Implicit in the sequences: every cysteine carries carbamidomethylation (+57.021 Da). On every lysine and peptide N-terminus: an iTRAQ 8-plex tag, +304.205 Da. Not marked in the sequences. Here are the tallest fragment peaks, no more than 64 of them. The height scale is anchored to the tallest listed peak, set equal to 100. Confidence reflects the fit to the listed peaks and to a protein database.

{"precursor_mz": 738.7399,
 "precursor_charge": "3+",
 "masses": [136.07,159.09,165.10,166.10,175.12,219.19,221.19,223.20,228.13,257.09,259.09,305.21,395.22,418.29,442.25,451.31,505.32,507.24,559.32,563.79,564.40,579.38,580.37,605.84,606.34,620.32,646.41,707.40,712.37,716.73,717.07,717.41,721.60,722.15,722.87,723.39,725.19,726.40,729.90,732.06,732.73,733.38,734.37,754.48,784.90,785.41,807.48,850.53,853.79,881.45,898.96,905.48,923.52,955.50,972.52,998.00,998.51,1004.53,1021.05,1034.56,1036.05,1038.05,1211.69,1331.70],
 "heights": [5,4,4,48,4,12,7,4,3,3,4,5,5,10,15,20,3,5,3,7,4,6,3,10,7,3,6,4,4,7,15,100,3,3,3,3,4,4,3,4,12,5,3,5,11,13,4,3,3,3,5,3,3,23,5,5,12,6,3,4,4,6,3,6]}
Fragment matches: 175.12 (y1) | 442.25 (y4^2) | 998.51 (y5) | 605.84 (y7^2) | 784.90 (y10^2) | 898.96 (y12^2) | 418.29 (b1) | 646.41 (b3) | 1004.53 (b6) | 1331.70 (b9) | 717.41 (parent-CH4SO^3) | 732.73 (parent-H2O^3) | 159.09 (imm(W)) | 305.21 (intact tag) | 785.41 (y10^2+i)
Call: LLDGWDVLDKM[Oxidation]ER
Confidence in the match: 0.95
Competing matches: none
Modified residues: oxidation on M11
Calculated monoisotopic mass: 2213.1976 Da
Precursor mass error: +0.1 ppm
Protein's organism: Phaeodactylum tricornutum
Precursor neutral mass: 2213.198 Da
Residues whose order the peaks leave open: L2-D3, G4-D6, V7-L8, K10-E12

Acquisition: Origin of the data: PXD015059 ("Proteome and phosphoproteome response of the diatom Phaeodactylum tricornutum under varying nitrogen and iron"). The material is from Phaeodactylum tricornutum. Sample details: material: cells. Proteins were proteolysed with trypsin. The instrument was LTQ Orbitrap Velos.